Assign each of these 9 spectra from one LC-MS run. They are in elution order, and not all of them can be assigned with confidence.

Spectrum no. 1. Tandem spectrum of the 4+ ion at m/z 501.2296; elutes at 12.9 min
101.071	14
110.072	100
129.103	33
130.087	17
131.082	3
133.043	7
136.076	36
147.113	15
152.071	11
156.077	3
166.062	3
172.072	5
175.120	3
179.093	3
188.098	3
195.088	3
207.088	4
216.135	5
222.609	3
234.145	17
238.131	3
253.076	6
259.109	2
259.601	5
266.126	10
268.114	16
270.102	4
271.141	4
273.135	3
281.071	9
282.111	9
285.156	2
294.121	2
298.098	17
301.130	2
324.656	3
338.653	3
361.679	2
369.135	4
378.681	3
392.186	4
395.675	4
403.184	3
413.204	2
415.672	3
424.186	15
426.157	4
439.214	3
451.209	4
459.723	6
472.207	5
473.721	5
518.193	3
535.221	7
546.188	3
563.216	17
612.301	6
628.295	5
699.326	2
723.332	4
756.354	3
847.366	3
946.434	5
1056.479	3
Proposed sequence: unknown

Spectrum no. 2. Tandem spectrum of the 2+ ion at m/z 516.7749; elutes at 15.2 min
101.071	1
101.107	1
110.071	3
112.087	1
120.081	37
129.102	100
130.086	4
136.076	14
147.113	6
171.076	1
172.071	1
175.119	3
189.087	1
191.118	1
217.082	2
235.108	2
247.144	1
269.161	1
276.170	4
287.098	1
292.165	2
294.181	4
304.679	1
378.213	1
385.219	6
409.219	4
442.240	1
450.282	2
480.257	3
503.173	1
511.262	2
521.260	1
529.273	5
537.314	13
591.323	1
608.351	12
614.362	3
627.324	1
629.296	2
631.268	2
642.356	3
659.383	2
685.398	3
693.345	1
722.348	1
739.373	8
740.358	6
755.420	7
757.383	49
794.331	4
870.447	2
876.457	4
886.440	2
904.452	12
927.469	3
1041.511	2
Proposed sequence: unknown

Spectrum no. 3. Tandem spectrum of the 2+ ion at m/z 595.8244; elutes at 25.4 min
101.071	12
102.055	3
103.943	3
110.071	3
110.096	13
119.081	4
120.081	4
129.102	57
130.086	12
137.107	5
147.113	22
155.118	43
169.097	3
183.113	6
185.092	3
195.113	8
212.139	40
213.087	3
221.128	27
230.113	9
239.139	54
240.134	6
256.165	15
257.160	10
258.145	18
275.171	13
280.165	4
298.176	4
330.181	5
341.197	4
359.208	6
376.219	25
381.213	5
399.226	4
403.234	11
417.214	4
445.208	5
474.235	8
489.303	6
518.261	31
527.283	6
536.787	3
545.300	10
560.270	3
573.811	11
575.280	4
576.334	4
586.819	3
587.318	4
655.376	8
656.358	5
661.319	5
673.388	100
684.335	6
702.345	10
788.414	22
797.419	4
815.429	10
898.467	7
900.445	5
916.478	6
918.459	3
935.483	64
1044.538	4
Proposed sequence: [Delta:H(2)C(2)]-TKFDPSLTQK - 0.85
Calculated monoisotopic mass: 1189.6343 Da
Bond coverage: 8 of 9
Marked peaks:
101.071	12	immonium Q
102.055	3	unassigned
103.943	3	unassigned
110.071	3	unassigned
110.096	13	unassigned
119.081	4	unassigned
120.081	4	immonium F
129.102	57	y1-H2O
130.086	12	y1-NH3
137.107	5	unassigned
147.113	22	y1
155.118	43	unassigned
169.097	3	unassigned
183.113	6	unassigned
185.092	3	int PS
195.113	8	unassigned
212.139	40	unassigned
213.087	3	int DP
221.128	27	unassigned
230.113	9	int TQ
239.139	54	b2-NH3
240.134	6	unassigned
256.165	15	b2
257.160	10	y2-H2O
258.145	18	y2-NH3
275.171	13	y2
280.165	4	int PSL-H2O
298.176	4	int PSL
330.181	5	unassigned
341.197	4	unassigned
359.208	6	unassigned
376.219	25	y3
381.213	5	unassigned
399.226	4	int PSLT
403.234	11	b3
417.214	4	unassigned
445.208	5	unassigned
474.235	8	unassigned
489.303	6	y4
518.261	31	b4
527.283	6	int PSLTQ
536.787	3	unassigned
545.300	10	unassigned
560.270	3	unassigned
573.811	11	unassigned
575.280	4	unassigned
576.334	4	y5
586.819	3	parent-H2O^2+
587.318	4	parent-H2O^2+ iso1
655.376	8	y6-H2O
656.358	5	y6-NH3
661.319	5	unassigned
673.388	100	y6
684.335	6	b6-H2O
702.345	10	b6
788.414	22	y7
797.419	4	b7-H2O
815.429	10	b7
898.467	7	b8-H2O
900.445	5	unassigned
916.478	6	b8
918.459	3	y8-NH3
935.483	64	y8
1044.538	4	b9

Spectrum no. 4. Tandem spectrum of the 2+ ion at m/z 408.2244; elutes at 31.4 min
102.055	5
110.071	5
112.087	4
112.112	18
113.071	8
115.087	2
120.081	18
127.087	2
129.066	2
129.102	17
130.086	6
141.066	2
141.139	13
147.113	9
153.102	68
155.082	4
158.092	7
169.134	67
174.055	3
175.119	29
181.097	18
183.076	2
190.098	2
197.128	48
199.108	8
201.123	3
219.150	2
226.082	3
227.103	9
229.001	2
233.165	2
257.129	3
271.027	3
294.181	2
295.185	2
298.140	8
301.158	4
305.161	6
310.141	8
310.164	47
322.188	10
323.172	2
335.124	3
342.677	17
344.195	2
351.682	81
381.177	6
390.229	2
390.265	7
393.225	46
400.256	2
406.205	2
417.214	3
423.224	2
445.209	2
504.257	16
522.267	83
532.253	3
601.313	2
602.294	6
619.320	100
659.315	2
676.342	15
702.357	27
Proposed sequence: [Delta:H(2)C(2)]-LGPEAFR - 0.80
Marked peaks:
102.055	5	immonium E
110.071	5	unassigned
112.087	4	immonium R-NH3
112.112	18	a1
113.071	8	unassigned
115.087	2	unassigned
120.081	18	immonium F
127.087	2	int GP-CO
129.066	2	unassigned
129.102	17	unassigned
130.086	6	unassigned
141.066	2	unassigned
141.139	13	unassigned
147.113	9	unassigned
153.102	68	unassigned
155.082	4	int GP
158.092	7	y1-NH3
169.134	67	a2
174.055	3	unassigned
175.119	29	y1
181.097	18	unassigned
183.076	2	unassigned
190.098	2	unassigned
197.128	48	b2
199.108	8	int PE-CO
201.123	3	unassigned
219.150	2	unassigned
226.082	3	unassigned
227.103	9	int PE
229.001	2	unassigned
233.165	2	unassigned
257.129	3	unassigned
271.027	3	unassigned
294.181	2	b3
295.185	2	unassigned
298.140	8	int PEA
301.158	4	y5-H2O^2+
305.161	6	y2-NH3
310.141	8	unassigned
310.164	47	y5^2+
322.188	10	y2
323.172	2	unassigned
335.124	3	unassigned
342.677	17	unassigned
344.195	2	unassigned
351.682	81	unassigned
381.177	6	unassigned
390.229	2	unassigned
390.265	7	unassigned
393.225	46	y3
400.256	2	unassigned
406.205	2	unassigned
417.214	3	unassigned
423.224	2	b4
445.209	2	int PEAF
504.257	16	y4-H2O
522.267	83	y4
532.253	3	unassigned
601.313	2	y5-H2O
602.294	6	y5-NH3
619.320	100	y5
659.315	2	y6-NH3
676.342	15	y6
702.357	27	unassigned

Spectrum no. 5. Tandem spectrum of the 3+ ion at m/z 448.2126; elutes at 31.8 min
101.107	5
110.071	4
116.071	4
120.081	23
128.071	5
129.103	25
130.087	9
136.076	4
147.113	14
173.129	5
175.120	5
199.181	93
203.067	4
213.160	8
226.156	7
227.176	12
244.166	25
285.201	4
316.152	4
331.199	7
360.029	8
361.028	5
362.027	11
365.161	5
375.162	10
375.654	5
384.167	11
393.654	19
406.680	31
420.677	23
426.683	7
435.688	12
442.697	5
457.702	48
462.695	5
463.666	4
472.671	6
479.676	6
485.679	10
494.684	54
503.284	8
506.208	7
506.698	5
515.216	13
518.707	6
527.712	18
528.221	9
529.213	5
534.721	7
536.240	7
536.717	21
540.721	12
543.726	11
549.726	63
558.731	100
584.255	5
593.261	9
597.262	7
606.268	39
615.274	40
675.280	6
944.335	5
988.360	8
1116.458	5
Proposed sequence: LISDFPEATSPK plus a calcium ion in place of two protons (+37.947 Da), site not determined - 0.90
Marked peaks:
101.107	5	immonium K
110.071	4	unassigned
116.071	4	unassigned
120.081	23	immonium F
128.071	5	unassigned
129.103	25	y1-H2O
130.087	9	y1-NH3
136.076	4	unassigned
147.113	14	y1
173.129	5	unassigned
175.120	5	unassigned
199.181	93	a2
203.067	4	int SD
213.160	8	unassigned
226.156	7	y2-H2O
227.176	12	b2
244.166	25	y2
285.201	4	unassigned
316.152	4	int ISD
331.199	7	y3
360.029	8	unassigned
361.028	5	unassigned
362.027	11	unassigned
365.161	5	unassigned
375.162	10	y7-H2O^2+
375.654	5	y7-NH3^2+
384.167	11	y7^2+
393.654	19	unassigned
406.680	31	unassigned
420.677	23	unassigned
426.683	7	unassigned
435.688	12	unassigned
442.697	5	unassigned
457.702	48	y8^2+
462.695	5	unassigned
463.666	4	unassigned
472.671	6	unassigned
479.676	6	unassigned
485.679	10	unassigned
494.684	54	unassigned
503.284	8	y5
506.208	7	y9-H2O^2+
506.698	5	y9-NH3^2+
515.216	13	y9^2+
518.707	6	unassigned
527.712	18	unassigned
528.221	9	unassigned
529.213	5	unassigned
534.721	7	unassigned
536.240	7	unassigned
536.717	21	unassigned
540.721	12	unassigned
543.726	11	unassigned
549.726	63	y10-H2O^2+
558.731	100	y10^2+
584.255	5	unassigned
593.261	9	unassigned
597.262	7	unassigned
606.268	39	y11-H2O^2+
615.274	40	y11^2+
675.280	6	unassigned
944.335	5	unassigned
988.360	8	unassigned
1116.458	5	y10

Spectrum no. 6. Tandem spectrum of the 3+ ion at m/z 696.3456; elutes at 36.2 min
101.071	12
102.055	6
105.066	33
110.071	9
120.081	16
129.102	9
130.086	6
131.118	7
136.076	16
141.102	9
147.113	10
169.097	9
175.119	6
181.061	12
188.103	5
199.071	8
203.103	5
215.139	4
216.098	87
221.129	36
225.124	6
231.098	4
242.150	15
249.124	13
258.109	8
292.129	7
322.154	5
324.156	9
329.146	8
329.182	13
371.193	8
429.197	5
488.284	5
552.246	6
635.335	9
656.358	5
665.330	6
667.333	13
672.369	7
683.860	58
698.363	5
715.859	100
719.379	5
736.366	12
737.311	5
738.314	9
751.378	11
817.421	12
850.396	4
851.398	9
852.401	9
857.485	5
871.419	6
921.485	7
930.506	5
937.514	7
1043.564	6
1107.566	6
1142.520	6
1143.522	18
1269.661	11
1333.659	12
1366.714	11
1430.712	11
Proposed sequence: SQLQEAPPEWK[Carbamidomethyl]ALTEM[Oxidation]R - 0.75
Marked peaks:
101.071	12	immonium Q
102.055	6	immonium E
105.066	33	unassigned
110.071	9	unassigned
120.081	16	unassigned
129.102	9	unassigned
130.086	6	unassigned
131.118	7	unassigned
136.076	16	unassigned
141.102	9	unassigned
147.113	10	unassigned
169.097	9	unassigned
175.119	6	y1
181.061	12	unassigned
188.103	5	a2
199.071	8	b2-NH3
203.103	5	unassigned
215.139	4	unassigned
216.098	87	b2
221.129	36	unassigned
225.124	6	unassigned
231.098	4	unassigned
242.150	15	unassigned
249.124	13	unassigned
258.109	8	unassigned
292.129	7	unassigned
322.154	5	y2
324.156	9	int PPE
329.146	8	int QEA
329.182	13	b3
371.193	8	int LQE
429.197	5	unassigned
488.284	5	unassigned
552.246	6	y4
635.335	9	y10-CH4SO^2+
656.358	5	unassigned
665.330	6	y5
667.333	13	y10^2+
672.369	7	y6-CH4SO
683.860	58	y11-CH4SO^2+
698.363	5	unassigned
715.859	100	y11^2+
719.379	5	y12-CH4SO^2+
736.366	12	y6
737.311	5	unassigned
738.314	9	unassigned
751.378	11	y12^2+
817.421	12	unassigned
850.396	4	unassigned
851.398	9	unassigned
852.401	9	unassigned
857.485	5	y7-CH4SO
871.419	6	y14-NH3^2+
921.485	7	y7
930.506	5	unassigned
937.514	7	unassigned
1043.564	6	y8-CH4SO
1107.566	6	y8
1142.520	6	unassigned
1143.522	18	unassigned
1269.661	11	y10-CH4SO
1333.659	12	y10
1366.714	11	y11-CH4SO
1430.712	11	y11

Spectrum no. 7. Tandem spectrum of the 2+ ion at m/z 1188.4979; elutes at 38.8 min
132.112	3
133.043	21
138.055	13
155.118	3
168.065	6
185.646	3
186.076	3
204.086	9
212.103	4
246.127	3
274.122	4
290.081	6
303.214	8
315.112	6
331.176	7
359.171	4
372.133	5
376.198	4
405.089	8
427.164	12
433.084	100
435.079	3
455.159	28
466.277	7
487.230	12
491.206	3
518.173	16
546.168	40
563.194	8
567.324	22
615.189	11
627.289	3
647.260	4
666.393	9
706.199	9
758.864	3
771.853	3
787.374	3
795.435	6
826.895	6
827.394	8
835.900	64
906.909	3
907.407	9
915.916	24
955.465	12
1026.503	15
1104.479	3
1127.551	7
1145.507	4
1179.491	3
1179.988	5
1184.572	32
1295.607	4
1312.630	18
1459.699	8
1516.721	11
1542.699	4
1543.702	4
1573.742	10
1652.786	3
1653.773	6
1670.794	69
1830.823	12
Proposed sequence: no peptide assigned

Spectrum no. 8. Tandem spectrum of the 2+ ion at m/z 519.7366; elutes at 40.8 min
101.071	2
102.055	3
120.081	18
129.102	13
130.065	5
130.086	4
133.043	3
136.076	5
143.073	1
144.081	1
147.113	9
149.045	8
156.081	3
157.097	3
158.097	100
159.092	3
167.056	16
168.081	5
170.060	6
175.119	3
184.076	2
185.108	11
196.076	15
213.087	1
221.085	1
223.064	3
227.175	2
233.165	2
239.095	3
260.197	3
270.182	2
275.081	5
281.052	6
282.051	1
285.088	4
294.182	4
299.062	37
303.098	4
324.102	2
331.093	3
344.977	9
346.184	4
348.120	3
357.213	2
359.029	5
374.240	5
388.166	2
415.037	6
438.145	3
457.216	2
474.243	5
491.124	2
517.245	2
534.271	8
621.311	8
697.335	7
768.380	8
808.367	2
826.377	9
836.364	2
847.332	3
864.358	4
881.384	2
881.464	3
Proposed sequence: [Delta:H(2)C(2)]-WEYC[Carbamidomethyl]NLK - 0.40
Marked peaks:
101.071	2	unassigned
102.055	3	immonium E
120.081	18	unassigned
129.102	13	y1-H2O
130.065	5	unassigned
130.086	4	y1-NH3
133.043	3	immonium C(cam)
136.076	5	immonium Y
143.073	1	unassigned
144.081	1	unassigned
147.113	9	y1
149.045	8	unassigned
156.081	3	unassigned
157.097	3	unassigned
158.097	100	unassigned
159.092	3	immonium W
167.056	16	unassigned
168.081	5	unassigned
170.060	6	unassigned
175.119	3	unassigned
184.076	2	unassigned
185.108	11	a1
196.076	15	unassigned
213.087	1	unassigned
221.085	1	unassigned
223.064	3	unassigned
227.175	2	unassigned
233.165	2	unassigned
239.095	3	unassigned
260.197	3	y2
270.182	2	unassigned
275.081	5	unassigned
281.052	6	unassigned
282.051	1	unassigned
285.088	4	unassigned
294.182	4	unassigned
299.062	37	unassigned
303.098	4	unassigned
324.102	2	unassigned
331.093	3	unassigned
344.977	9	unassigned
346.184	4	unassigned
348.120	3	unassigned
357.213	2	y3-NH3
359.029	5	unassigned
374.240	5	y3
388.166	2	unassigned
415.037	6	unassigned
438.145	3	unassigned
457.216	2	unassigned
474.243	5	unassigned
491.124	2	unassigned
517.245	2	y4-NH3
534.271	8	y4
621.311	8	unassigned
697.335	7	y5
768.380	8	unassigned
808.367	2	y6-H2O
826.377	9	y6
836.364	2	unassigned
847.332	3	unassigned
864.358	4	unassigned
881.384	2	unassigned
881.464	3	unassigned

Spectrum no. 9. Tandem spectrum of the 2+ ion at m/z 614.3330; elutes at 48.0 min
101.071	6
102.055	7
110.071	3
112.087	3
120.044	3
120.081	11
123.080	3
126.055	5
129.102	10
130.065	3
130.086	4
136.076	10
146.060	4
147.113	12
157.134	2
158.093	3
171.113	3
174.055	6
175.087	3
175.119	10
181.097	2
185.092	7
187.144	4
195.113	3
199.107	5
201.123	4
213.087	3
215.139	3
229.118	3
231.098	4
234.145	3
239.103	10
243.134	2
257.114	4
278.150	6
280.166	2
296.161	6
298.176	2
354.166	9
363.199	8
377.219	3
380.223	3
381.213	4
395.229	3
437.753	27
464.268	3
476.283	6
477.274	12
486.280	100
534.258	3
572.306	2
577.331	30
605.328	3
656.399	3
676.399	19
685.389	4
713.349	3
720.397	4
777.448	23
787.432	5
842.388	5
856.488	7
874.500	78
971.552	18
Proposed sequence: [Formyl]-IDPPTVTITSR - 0.85
Calculated monoisotopic mass: 1226.6507 Da
Bond coverage: 8 of 10
Marked peaks:
101.071	6	unassigned
102.055	7	unassigned
110.071	3	unassigned
112.087	3	immonium R-NH3
120.044	3	unassigned
120.081	11	unassigned
123.080	3	unassigned
126.055	5	unassigned
129.102	10	unassigned
130.065	3	unassigned
130.086	4	unassigned
136.076	10	unassigned
146.060	4	unassigned
147.113	12	unassigned
157.134	2	unassigned
158.093	3	y1-NH3
171.113	3	int PT-CO
174.055	6	unassigned
175.087	3	unassigned
175.119	10	y1
181.097	2	int PT-H2O
185.092	7	int DP-CO
187.144	4	int TI-CO
195.113	3	int PP
199.107	5	int PT
201.123	4	int TV
213.087	3	int DP
215.139	3	int TI
229.118	3	a2
231.098	4	unassigned
234.145	3	unassigned
239.103	10	b2-H2O
243.134	2	unassigned
257.114	4	b2
278.150	6	int PPT-H2O
280.166	2	y5-H2O^2+
296.161	6	int PPT
298.176	2	int PTV
354.166	9	b3
363.199	8	y3
377.219	3	unassigned
380.223	3	y7-H2O^2+
381.213	4	unassigned
395.229	3	int PPTV
437.753	27	y8^2+
464.268	3	unassigned
476.283	6	y4
477.274	12	y9-H2O^2+
486.280	100	y9^2+
534.258	3	b5-H2O
572.306	2	unassigned
577.331	30	y5
605.328	3	parent-H2O^2+
656.399	3	unassigned
676.399	19	y6
685.389	4	unassigned
713.349	3	unassigned
720.397	4	unassigned
777.448	23	y7
787.432	5	unassigned
842.388	5	unassigned
856.488	7	y8-H2O
874.500	78	y8
971.552	18	y9

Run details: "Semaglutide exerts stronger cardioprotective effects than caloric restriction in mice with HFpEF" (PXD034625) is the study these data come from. In terms of species, the sample is from Mus musculus. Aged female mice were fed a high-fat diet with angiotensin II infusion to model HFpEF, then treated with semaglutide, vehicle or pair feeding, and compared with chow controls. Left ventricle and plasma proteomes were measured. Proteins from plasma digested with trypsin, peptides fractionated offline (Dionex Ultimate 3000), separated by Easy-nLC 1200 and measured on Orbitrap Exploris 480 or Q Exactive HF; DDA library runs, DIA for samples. Sample conditions: material: blood plasma. Proteolysis was carried out with trypsin. The peptide ions were fragmented by HCD.